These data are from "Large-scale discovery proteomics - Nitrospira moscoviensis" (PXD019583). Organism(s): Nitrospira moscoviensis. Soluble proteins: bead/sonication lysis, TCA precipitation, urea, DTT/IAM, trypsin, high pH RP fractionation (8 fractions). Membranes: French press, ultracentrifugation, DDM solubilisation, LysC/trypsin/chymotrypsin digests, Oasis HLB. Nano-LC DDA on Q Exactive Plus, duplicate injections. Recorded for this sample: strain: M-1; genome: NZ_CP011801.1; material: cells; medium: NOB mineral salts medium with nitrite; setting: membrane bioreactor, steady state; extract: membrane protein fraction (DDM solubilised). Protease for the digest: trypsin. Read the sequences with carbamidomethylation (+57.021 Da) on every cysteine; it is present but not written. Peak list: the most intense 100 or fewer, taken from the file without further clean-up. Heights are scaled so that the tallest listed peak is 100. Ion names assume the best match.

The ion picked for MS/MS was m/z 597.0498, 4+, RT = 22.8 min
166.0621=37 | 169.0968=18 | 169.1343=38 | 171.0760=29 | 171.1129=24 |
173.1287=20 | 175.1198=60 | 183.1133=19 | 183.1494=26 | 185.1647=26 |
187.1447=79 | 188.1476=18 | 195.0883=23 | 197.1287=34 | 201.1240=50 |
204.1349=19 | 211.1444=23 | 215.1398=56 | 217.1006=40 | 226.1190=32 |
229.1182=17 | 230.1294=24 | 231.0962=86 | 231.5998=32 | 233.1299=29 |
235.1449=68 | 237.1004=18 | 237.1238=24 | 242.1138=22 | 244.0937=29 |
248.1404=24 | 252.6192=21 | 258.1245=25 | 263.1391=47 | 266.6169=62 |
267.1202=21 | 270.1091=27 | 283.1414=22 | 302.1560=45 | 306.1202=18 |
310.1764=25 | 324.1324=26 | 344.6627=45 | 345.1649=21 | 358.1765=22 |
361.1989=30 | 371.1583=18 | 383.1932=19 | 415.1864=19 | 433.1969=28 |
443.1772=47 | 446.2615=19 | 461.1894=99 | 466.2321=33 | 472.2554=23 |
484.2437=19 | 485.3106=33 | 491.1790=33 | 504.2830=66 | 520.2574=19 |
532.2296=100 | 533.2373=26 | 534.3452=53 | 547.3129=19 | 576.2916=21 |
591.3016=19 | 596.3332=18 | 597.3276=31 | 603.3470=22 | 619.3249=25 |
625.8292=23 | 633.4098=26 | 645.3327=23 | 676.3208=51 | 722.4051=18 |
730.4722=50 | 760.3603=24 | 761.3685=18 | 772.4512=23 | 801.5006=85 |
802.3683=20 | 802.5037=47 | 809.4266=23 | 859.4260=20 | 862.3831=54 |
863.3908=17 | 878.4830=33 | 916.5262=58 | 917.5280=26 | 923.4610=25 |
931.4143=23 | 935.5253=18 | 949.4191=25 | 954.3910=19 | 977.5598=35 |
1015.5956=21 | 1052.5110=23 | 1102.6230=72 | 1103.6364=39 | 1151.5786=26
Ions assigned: {"534.3452": "y4", "633.4098": "y5 +V", "730.4722": "y6 +P", "801.5006": "y7 +A", "916.5262": "y8 +D", "1015.5956": "y9 +V", "1102.6230": "y10 +S", "166.0621": "b1 +(+27.99)-H", "237.1004": "b2 +A", "324.1324": "b3 +S", "461.1894": "b4 +H", "231.0962": "b4 2+", "532.2296": "b5 +A", "266.6169": "b5 2+", "344.6627": "b7 2+ +VG", "306.1202": "b3-H2O", "443.1772": "b4-H2O", "433.1969": "a4", "244.0937": "ADG internal", "383.1932": "VDAP internal", "231.5998": "b4 2+ iso1", "267.1202": "b5 2+ iso1", "345.1649": "b7 2+ iso1", "533.2373": "b5 iso1", "802.5037": "y7 iso1", "917.5280": "y8 iso1"}
Candidate: (+27.99)-HASHAVGAGSADGHSVDAPVLVRF
Assignment confidence: 0.90
Formula: C103H157N33O33; Calculated mass: 2384.1622 Da; Explained intensity: 35%; Bond coverage: 13 of 23; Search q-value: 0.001; Measured neutral mass: 2384.170 Da; Residues the ladder does not order: V6-G7, A8-H14, L21-F24